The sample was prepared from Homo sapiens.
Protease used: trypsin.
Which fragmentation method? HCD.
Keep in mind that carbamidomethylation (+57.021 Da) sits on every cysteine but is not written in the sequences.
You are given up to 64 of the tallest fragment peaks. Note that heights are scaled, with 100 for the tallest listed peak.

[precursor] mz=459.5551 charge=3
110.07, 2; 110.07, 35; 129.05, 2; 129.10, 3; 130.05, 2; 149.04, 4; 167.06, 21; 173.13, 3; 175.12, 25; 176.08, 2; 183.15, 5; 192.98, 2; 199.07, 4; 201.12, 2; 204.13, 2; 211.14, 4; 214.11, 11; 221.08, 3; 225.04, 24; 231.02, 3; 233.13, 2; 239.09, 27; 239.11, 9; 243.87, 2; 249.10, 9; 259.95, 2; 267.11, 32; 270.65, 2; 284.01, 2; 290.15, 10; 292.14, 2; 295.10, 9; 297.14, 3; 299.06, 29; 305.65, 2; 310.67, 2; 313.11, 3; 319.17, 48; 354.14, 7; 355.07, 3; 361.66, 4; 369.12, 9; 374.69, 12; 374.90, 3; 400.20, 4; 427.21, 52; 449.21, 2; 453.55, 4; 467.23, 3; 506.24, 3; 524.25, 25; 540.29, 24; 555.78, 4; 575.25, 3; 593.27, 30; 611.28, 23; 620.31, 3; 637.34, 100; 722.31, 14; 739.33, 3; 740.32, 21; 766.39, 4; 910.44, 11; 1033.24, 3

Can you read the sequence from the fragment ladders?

Taking the precursor at m/z 459.5551 with its charge of 3+, we get a neutral mass of 1375.643 Da.

With water plus a proton (19.018) as the starting point, the y ladder from the C-terminus reads:
y1 175.12: +156.10 = R
y2 290.15: +115.03 = D
y3 427.21: +137.06 = H
y4 540.29: +113.08 = L/I
y5 637.34: +97.05 = P
y6 766.39: +129.05 = a mass that would fit E
y8 910.44: +144.05 = a gap, perhaps G + S
Delta (MH+ - last y): 466.21 = residues left unassigned

b ions: N-terminus first, starting mass one proton (1.007):
b2 267.11: +266.10 = a gap, perhaps E + H
b3 354.14: +87.03 = S
b4 467.23: +113.09 = L/I
b5 524.25: +57.02 = G
b6 611.28: +87.03 = S
b7 740.32: +129.04 = a mass that would fit E

What the steps support is (266.10 Da)SLGS(129.04 Da)PLHDR; they leave the rest open. Read L as L or I.

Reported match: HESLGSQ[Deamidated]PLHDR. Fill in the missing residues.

266.10 Da is HE, whose residues add up to 266.102.
129.04 Da is Q[Deamidated], whose residues add up to 129.043.
Calculated mass 1375.648 Da; observed 1375.643 Da.

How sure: near certain
Peak identities: 175.12 [y1] | 290.15 [y2] | 427.21 [y3] | 214.11 [y3++] | 540.29 [y4] | 270.65 [y4++] | 637.34 [y5] | 319.17 [y5++] | 766.39 [y6] | 910.44 [y8] | 555.78 [y10++] | 267.11 [b2] | 354.14 [b3] | 467.23 [b4] | 524.25 [b5] | 611.28 [b6] | 740.32 [b7] | 374.69 [y6-H2O++] | 249.10 [b2-H2O] | 449.21 [b4-H2O] | 506.24 [b5-H2O] | 593.27 [b6-H2O] | 297.14 [b6-H2O++] | 722.31 [b7-H2O] | 361.66 [b7-H2O++] | 239.11 [a2] | 453.55 [p-H2O+++] | 173.13 [SL-CO internal] | 183.15 [PL-CO internal] | 201.12 [SL internal] | 211.14 [PL internal] | 110.07 [H immonium]